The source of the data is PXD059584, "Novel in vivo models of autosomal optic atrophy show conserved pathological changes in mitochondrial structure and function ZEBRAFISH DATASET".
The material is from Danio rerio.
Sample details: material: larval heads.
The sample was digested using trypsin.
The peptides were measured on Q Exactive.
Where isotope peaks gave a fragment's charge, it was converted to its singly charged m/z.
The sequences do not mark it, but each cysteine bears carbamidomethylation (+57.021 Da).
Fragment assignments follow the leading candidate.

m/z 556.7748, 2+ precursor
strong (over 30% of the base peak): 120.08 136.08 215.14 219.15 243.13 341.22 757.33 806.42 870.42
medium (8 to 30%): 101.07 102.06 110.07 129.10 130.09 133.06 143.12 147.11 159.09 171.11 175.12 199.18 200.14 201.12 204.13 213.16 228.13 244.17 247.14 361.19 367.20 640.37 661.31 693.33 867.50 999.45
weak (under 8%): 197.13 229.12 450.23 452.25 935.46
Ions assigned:
* 215.14 = a(2)
* 243.13 = b(2)
* 806.42 = y(7)-CH4SO
* 136.08 = immonium Y
* 870.42 = y(7)
* 757.33 = y(6)
* 129.10 = y(1)-H2O
* 147.11 = y(1)
* 693.33 = y(6)-CH4SO
* 102.06 = immonium E
* 367.20 = y(3)
* 130.09 = y(1)-NH3
* 159.09 = immonium W
* 204.13 = y(2)
* 999.45 = y(8)
* 450.23 = y(4)-CH4SO
* 935.46 = y(8)-CH4SO
Call: IELGWM[Oxidation]YGK (prob. 99%)
PTMs: oxidation on M6; Matched intensity: 48%; Cleavages seen: 6 of 8; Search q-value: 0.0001; Taxon: Danio rerio; Neutral mass: 1111.535 Da; Order not shown by the fragments: G4-M6